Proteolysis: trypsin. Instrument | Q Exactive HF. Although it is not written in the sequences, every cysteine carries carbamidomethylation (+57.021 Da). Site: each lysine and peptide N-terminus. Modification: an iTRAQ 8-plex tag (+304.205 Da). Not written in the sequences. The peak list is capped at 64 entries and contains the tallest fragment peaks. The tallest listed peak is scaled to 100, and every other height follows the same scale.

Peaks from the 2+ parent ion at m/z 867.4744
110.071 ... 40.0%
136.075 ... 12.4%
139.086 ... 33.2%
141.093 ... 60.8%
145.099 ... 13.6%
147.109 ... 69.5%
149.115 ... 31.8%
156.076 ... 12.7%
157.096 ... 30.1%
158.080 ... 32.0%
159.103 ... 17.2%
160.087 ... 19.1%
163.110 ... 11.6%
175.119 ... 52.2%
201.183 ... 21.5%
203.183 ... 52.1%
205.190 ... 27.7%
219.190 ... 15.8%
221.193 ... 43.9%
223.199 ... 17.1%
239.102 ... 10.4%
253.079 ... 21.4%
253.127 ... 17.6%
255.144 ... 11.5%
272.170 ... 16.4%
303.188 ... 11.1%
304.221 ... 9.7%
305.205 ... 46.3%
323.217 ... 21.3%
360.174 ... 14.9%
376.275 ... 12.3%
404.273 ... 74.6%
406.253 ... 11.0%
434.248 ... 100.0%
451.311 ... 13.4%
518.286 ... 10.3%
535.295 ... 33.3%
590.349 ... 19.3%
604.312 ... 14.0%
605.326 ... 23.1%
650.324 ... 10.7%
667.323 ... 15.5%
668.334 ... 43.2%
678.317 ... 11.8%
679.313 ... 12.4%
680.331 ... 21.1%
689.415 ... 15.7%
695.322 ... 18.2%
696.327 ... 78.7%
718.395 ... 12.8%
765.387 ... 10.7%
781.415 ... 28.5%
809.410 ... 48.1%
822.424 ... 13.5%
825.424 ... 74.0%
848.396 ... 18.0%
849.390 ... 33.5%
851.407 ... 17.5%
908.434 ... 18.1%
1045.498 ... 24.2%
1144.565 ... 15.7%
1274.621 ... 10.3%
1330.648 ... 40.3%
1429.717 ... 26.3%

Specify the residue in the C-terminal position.
R, that is, arginine.

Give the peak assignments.
175.119 = y1 +R, 272.170 = y2 +P, 680.331 = y6, 908.434 = y8 +VE, 1045.498 = y9 +H, 1144.565 = y10 +V, 1330.648 = y11 +W, 404.273 = b1 +V, 590.349 = b2 +W, 689.415 = b3 +V, 255.144 = y2-NH3, 110.071 = Imm-H, 136.075 = Imm-Y

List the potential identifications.
VWVHVEGYSTPR, 90%

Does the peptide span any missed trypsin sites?
Zero.